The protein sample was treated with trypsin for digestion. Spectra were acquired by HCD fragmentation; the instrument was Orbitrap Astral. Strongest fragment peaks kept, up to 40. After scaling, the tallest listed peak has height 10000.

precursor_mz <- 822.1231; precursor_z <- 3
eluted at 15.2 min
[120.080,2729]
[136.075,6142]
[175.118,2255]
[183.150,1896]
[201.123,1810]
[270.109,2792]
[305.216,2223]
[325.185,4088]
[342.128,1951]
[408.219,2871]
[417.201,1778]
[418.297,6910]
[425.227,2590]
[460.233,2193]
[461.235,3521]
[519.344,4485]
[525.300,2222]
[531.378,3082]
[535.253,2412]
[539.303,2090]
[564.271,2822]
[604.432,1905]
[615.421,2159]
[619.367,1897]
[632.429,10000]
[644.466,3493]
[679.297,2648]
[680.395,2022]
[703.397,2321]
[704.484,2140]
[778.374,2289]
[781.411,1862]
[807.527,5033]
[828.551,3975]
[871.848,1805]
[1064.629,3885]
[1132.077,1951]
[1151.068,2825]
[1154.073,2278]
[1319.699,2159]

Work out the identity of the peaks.
175.118 is y1; 564.271 is y5; 679.297 is y6; 418.297 is b1; 531.378 is b2; 644.466 is b3; 807.527 is b4; 1064.629 is b6; 136.075 is Y immonium; 305.216 is whole tag

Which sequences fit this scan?
[TMTpro]-LLLYQEPLLALDVDSTNSR
Confidence in the match: 99%
Close rivals: -

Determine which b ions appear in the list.
b1, b2, b3, b4 and b6.

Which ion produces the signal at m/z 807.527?
m/z 807.527 is due to b4, that is, the first 4 residues (LLLY), charge 1+.

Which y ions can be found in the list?
y1, y5 and y6.

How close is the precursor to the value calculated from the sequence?
Calculation gives m/z 822.1255, hence an error of -2.9 ppm.